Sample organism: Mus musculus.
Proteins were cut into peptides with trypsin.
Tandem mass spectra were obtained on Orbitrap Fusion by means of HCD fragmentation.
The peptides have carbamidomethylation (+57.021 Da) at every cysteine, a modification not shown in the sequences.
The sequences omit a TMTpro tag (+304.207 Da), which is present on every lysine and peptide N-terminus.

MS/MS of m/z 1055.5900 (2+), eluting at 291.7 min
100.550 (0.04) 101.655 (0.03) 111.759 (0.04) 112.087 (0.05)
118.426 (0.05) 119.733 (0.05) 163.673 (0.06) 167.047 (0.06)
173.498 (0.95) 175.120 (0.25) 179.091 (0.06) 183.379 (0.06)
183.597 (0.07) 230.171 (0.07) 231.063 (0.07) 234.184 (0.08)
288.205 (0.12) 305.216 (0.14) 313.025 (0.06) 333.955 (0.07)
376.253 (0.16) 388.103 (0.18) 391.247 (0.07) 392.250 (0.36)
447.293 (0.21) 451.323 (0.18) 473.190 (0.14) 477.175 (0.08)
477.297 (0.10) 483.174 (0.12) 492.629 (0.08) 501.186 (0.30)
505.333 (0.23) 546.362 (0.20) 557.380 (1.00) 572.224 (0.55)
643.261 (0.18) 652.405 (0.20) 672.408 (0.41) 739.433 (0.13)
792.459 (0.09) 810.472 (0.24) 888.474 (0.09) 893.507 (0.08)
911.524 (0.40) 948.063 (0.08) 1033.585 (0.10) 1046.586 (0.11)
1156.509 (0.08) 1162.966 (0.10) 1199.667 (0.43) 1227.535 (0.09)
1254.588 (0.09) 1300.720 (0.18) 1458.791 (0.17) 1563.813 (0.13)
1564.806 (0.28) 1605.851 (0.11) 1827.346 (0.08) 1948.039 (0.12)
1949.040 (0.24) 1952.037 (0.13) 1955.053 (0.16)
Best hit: SLFSATPLTTDDGVLLR
Confidence: 0.99
Other contenders: none close
Explained intensity: 45%
Observed mass: 2109.165 Da
Order not shown by the fragments: P7-T9, T10-D11, G13-L15
Interpreted peaks:
m/z 175.120: y1 +R
m/z 288.205: y2 +L
m/z 557.380: y5 +GVL
m/z 672.408: y6 +D
m/z 888.474: y8 +TD
m/z 1199.667: y11 +PLT
m/z 1300.720: y12 +T
m/z 1458.791: y14 +SA
m/z 1605.851: y15 +F
m/z 392.250: b1 +S
m/z 505.333: b2 +L
m/z 652.405: b3 +F
m/z 739.433: b4 +S
m/z 810.472: b5 +A
m/z 911.524: b6 +T
m/z 792.459: b5-H2O
m/z 893.507: b6-H2O
m/z 1046.586: precursor-H2O(2+)
m/z 231.063: internal DD
m/z 112.087: imm(R-NH3)
m/z 305.216: intact tag